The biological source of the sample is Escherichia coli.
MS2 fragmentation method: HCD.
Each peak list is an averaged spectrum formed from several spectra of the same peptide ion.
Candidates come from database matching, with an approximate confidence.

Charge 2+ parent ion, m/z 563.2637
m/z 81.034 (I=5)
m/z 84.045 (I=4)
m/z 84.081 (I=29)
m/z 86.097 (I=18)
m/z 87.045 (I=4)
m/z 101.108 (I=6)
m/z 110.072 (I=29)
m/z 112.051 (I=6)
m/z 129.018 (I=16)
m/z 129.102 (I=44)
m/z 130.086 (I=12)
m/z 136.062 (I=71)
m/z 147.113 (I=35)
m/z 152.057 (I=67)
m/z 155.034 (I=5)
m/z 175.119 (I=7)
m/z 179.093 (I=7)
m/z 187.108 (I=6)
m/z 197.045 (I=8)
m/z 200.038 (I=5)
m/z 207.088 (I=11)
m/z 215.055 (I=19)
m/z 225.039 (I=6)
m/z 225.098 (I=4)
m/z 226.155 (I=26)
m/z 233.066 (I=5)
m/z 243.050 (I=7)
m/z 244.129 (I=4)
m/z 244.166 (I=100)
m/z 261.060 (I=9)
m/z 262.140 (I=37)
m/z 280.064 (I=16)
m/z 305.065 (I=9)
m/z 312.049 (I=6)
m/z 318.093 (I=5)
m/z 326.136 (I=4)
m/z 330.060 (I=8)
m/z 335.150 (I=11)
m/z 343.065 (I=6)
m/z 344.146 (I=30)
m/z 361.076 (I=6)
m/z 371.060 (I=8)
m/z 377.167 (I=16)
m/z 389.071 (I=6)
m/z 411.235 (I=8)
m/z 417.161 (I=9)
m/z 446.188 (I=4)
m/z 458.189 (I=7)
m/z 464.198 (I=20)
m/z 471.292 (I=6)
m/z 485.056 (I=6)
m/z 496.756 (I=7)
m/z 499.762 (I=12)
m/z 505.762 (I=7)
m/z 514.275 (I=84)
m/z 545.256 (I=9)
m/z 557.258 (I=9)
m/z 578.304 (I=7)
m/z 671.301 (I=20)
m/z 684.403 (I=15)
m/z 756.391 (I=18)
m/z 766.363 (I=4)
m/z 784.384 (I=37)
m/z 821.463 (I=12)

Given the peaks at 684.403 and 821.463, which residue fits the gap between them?
A gap of 137.060 fits histidine (H), residue mass 137.059.

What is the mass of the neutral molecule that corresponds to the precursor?
1124.513 Da, i.e. (m/z − 1.00728) × 2.

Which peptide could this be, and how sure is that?
S[Phospho]HHNVGGLPK (0.99)

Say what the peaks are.
147.113 y1; 244.166 y2; 471.292 y5; 684.403 y7; 821.463 y8; 411.235 y8²⁺; 305.065 b2; 129.102 y1-H2O; 130.086 y1-NH3; 226.155 y2-H2O; 207.088 b2-H3PO4; 344.146 b3-H3PO4; 458.189 b4-H3PO4; 557.258 b5-H3PO4; 671.301 b7-H3PO4; 784.384 b8-H3PO4; 514.275 p-H3PO4²⁺; 84.081 K-NH3 immonium; 86.097 L/I immonium; 101.108 K immonium; 110.072 H immonium

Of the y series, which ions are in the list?
y1, y2, y5, y7 and y8.

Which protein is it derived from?
GMP synthase [glutamine-hydrolyzing] (guaA, P04079), residues 357 to 366.

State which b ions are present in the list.
b2.